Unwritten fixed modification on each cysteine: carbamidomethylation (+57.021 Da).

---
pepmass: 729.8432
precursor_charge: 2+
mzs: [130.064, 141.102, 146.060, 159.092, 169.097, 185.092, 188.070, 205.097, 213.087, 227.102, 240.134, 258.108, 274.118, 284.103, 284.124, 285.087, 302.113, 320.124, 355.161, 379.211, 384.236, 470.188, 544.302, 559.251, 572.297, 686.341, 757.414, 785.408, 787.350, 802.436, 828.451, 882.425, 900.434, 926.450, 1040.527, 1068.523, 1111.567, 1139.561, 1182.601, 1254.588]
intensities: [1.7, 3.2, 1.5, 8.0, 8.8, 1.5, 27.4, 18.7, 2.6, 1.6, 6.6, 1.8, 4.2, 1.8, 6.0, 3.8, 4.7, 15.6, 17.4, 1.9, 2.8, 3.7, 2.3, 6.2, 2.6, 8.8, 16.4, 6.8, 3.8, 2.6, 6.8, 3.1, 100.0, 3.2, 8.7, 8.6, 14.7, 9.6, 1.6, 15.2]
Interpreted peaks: {"y1": 205.097, "y2": 320.124, "y5": 559.251, "b3": 384.236, "b5": 572.297, "b6": 686.341, "b7": 785.408, "b8": 900.434, "b10": 1068.523, "b11": 1139.561, "b12": 1254.588, "y2-H2O": 302.113, "b8-H2O": 882.425, "a5": 544.302, "a7": 757.414, "a10": 1040.527, "a11": 1111.567, "internal PA-CO": 141.102, "internal PA": 169.097, "internal DP-CO": 185.092, "internal DP": 213.087, "internal PAA": 240.134, "internal AAD": 258.108, "internal DPA": 284.124, "internal DPAA": 355.161, "imm(W)": 159.092}
Interpretation: INRGMNVDPAADW - confident, 99%
PTMs: none; Molecular formula: C62H95N19O20S; Precursor error: -0.2 ppm; Share of listed intensity explained: 82%; Bonds covered: 8 of 12; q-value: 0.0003; From protein: 26S rRNA (cytosine-C(5))-methyltransferase nsun-1 (nsun-1, Q9TYV5); Species: Caenorhabditis elegans

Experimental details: The sample originates from Caenorhabditis elegans. Sample details: strain: syp-4::ha(ie29); gfp::cosa-1(meIs8); genotype: HA-tagged SYP-4, GFP-tagged COSA-1; material: meiotic nuclei from germline; time: young adult (48 hours after L1); medium: peptone-enriched nematode growth medium with E. coli OP50; treatment: bait: anti-HA antibody (SYP-4::HA); extract: anti-HA immunoprecipitation, in-gel digestion. For digestion, chymotrypsin was used.